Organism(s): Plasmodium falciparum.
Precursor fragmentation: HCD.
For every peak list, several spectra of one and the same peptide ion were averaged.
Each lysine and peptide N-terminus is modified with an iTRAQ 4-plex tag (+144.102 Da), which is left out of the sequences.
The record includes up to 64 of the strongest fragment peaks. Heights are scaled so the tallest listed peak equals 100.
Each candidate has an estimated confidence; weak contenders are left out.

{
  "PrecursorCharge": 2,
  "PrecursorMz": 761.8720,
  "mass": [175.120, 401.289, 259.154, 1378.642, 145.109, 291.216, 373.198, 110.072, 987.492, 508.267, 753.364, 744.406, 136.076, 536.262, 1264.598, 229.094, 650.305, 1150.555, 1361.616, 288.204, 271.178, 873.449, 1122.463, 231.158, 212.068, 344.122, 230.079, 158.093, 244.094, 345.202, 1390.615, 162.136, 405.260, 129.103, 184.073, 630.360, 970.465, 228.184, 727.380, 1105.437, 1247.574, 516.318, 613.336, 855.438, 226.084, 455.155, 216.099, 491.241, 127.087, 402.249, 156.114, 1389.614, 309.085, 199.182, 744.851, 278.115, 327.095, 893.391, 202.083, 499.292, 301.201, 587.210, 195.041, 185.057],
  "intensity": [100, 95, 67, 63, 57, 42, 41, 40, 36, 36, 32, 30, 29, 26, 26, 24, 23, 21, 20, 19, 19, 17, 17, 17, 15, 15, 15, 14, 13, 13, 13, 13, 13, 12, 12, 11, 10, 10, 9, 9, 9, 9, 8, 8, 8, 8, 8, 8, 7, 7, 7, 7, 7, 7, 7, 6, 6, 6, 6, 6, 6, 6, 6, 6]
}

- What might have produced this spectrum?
  NNYNENNDILR
P(correct): 0.99

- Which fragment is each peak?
  - imm Y, 136.076
- whole tag, 145.109
- y1-NH3+, 158.093
- y1+, 175.120
- internal-ND-CO, 202.083
- internal-NE-CO, 216.099
- internal-NE-H2O, 226.084
- internal-NN, 229.094
- internal-ND, 230.079
- a1+, 231.158
- internal-NE, 244.094
- b1+, 259.154
- y2-NH3+, 271.178
- internal-NY, 278.115
- y2+, 288.204
- internal-NND, 344.122
- a2+, 345.202
- b2+, 373.198
- y3+, 401.289
- y4-NH3+, 499.292
- a3+, 508.267
- y4+, 516.318
- b3+, 536.262
- y5-NH3+, 613.336
- y5+, 630.360
- b4+, 650.305
- y6-NH3+, 727.380
- y6+, 744.406
- p-NH3++, 753.364
- y7-H2O+, 855.438
- y7+, 873.449
- b6+, 893.391
- y8-NH3+, 970.465
- y8+, 987.492
- b8-NH3+, 1105.437
- b8+, 1122.463
- y9+, 1150.555
- y10-NH3+, 1247.574
- y10+, 1264.598